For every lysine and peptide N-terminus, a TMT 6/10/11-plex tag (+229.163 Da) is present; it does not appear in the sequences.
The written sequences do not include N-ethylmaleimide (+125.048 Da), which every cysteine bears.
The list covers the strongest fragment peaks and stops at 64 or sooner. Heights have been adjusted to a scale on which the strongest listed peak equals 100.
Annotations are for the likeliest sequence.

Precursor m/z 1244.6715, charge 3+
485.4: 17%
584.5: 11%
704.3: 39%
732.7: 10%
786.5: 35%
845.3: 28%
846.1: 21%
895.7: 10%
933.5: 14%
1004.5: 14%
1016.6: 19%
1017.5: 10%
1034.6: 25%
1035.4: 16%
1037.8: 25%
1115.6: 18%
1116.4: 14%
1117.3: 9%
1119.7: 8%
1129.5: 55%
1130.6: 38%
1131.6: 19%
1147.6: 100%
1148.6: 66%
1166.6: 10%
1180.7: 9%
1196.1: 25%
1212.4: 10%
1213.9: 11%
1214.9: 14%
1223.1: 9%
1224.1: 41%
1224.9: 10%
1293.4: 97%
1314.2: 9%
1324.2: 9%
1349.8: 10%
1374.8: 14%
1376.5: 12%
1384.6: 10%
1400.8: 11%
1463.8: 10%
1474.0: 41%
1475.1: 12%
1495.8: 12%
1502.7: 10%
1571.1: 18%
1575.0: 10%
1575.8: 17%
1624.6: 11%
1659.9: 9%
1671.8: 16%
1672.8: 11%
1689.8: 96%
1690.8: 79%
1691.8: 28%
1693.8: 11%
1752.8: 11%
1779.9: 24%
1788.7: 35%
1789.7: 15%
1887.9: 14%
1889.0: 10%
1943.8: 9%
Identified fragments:
* 704.3 = y4
* 1004.5 = y7
* 1376.5 = y11
* 1463.8 = y12
* 1689.8 = y14
* 845.3 = y14^2+
* 1788.7 = y15
* 1887.9 = y16
* 1037.8 = y18^2+
* 1115.6 = y20^2+
* 1293.4 = y23^2+
* 1349.8 = y24^2+
* 1474.0 = y26^2+
* 1575.0 = y28^2+
* 1624.6 = y29^2+
* 485.4 = b3
* 584.5 = b4
* 786.5 = b6
* 933.5 = b7
* 1034.6 = b8
* 1147.6 = b9
* 1502.7 = b12
* 1943.8 = b17
* 1779.9 = b31^2+
* 1575.8 = y13-NH3
* 1016.6 = b8-H2O
* 1129.5 = b9-H2O
* 1671.8 = y14-H2O or y30-H2O^2+
* 1017.5 = b8-H2O iso1
* 1130.6 = b9-H2O iso1
* 1148.6 = b9 iso1
* 1690.8 = y14 iso1
* 1789.7 = y15 iso1
* 1889.0 = y16 iso1
Match: AALVSDFTLPEEGVSVVVPESSTALGQDGKDR (prob. 99%)
Monoisotopic mass: 3730.9671 Da
Precursor error: +6.8 ppm
Intensity explained: 71%
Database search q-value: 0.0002
Observed mass: 3730.993 Da
Order not shown by the fragments: A1-L3, S5-D6, P10-E12, G13-V14, S15-V16, P19-E20, S22-L25, G26-D28, G29-D31

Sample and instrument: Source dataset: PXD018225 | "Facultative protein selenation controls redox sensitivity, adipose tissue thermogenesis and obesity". Sample source (organism): Mus musculus. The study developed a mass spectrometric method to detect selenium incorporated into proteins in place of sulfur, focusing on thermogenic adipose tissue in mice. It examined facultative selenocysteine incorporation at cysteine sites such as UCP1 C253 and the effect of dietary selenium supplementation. Peptides were generated by digestion with trypsin. Precursors were fragmented using CID; instrument: LTQ Orbitrap Velos. The fragment scans are low resolution (about ±0.5 m/z).